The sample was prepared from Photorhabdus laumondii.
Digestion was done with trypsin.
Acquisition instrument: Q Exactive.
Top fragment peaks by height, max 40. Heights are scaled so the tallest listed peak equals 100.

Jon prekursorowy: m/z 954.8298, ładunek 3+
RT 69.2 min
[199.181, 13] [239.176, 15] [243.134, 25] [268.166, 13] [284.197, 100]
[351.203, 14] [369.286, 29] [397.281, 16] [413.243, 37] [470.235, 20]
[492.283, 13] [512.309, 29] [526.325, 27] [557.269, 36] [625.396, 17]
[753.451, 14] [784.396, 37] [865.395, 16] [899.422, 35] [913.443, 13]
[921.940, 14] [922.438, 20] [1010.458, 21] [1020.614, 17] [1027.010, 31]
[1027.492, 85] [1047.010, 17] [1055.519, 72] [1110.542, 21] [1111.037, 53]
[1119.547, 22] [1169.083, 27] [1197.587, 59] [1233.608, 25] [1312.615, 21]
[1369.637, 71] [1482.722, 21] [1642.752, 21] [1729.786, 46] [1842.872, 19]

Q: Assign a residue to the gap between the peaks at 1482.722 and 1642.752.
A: With a residue mass of 160.031, cysteine (C) with carbamidomethylation matches the gap of 160.030.

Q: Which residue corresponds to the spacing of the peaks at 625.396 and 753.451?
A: It works out to 128.055, which fits glutamine (Q) (residue mass 128.059).

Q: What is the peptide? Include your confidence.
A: LGLIEVQGPILSC[+57.0215]LGDGIQDNLSGHEK, 99%

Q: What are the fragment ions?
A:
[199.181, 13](n/a) [239.176, 15](n/a) [243.134, 25](internal IE) [268.166, 13](internal GPI) [284.197, 100](b3)
[351.203, 14](n/a) [369.286, 29](a4) [397.281, 16](b4) [413.243, 37](internal GLIE) [470.235, 20](y4)
[492.283, 13](n/a) [512.309, 29](n/a) [526.325, 27](b5) [557.269, 36](y5) [625.396, 17](b6)
[753.451, 14](b7) [784.396, 37](y7) [865.395, 16](y16++) [899.422, 35](y8) [913.443, 13](n/a)
[921.940, 14](y17++) [922.438, 20](y17++ isotope) [1010.458, 21](y9-NH3) [1020.614, 17](b10) [1027.010, 31](y19++)
[1027.492, 85](y9) [1047.010, 17](y20-NH3++) [1055.519, 72](y20++) [1110.542, 21](y21-H2O++) [1111.037, 53](y21-NH3++)
[1119.547, 22](y21++) [1169.083, 27](y22++) [1197.587, 59](y11) [1233.608, 25](y23++) [1312.615, 21](y12)
[1369.637, 71](y13) [1482.722, 21](y14) [1642.752, 21](y15) [1729.786, 46](y16) [1842.872, 19](y17)

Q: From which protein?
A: Aspartate--ammonia ligase (asnA, Q7NA83), residues 27 to 53.